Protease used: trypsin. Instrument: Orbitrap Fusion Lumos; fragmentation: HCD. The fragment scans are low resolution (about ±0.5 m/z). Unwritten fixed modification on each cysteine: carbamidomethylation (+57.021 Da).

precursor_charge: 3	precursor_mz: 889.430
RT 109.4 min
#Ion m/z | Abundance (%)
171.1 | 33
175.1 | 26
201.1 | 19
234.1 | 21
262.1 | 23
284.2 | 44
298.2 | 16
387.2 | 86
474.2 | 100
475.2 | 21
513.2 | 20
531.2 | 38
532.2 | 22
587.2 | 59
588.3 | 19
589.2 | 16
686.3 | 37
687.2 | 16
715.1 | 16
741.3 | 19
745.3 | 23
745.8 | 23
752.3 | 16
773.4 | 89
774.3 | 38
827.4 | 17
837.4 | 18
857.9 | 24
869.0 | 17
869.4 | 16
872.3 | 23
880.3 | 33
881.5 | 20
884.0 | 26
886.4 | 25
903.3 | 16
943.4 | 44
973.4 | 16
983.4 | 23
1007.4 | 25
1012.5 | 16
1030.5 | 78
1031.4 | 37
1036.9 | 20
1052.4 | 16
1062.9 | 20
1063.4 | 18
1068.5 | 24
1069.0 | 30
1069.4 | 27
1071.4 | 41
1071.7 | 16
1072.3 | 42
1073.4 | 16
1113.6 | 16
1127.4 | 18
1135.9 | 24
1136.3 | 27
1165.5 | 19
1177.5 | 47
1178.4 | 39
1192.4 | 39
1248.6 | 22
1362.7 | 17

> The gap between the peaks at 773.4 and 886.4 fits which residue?
The match is leucine or isoleucine (L/I): gap 113.0, residue mass 113.1.

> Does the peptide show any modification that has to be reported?
Yes, list oxidation on M12 and oxidation on M15.

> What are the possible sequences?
{"ITTQSPLNQSSM(ox)NAM(ox)GSLSVLSPDR": "99%"}

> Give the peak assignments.
175.1 → y(1)
298.2 → b(3)-H2O
387.2 → y(3)
474.2 → y(4)
475.2 → y(4) isotope
513.2 → b(5)-H2O
531.2 → b(5)
587.2 → y(5)
588.3 → y(5) isotope
686.3 → y(6)
687.2 → y(6) isotope
741.3 → b(7)
745.8 → b(14)++
773.4 → y(7)
774.3 → y(7) isotope
827.4 → a(8)
837.4 → b(8)-H2O
886.4 → y(8)
973.4 → y(9)
983.4 → b(9)
1012.5 → y(10)-H2O
1030.5 → y(10)
1031.4 → y(10) isotope
1069.0 → y(20)++
1177.5 → y(11)
1178.4 → y(11) isotope
1248.6 → y(12)
1362.7 → y(13)

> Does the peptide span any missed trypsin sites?
None.

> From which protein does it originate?
Stalled ribosome sensor GCN1 (Gcn1, E9PVA8), residues 713 to 737.

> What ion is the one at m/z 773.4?
m/z 773.4 = y(7); the last 7 residues (SVLSPDR), charge 1+.

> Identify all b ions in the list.
b5, b7, b9 and b14.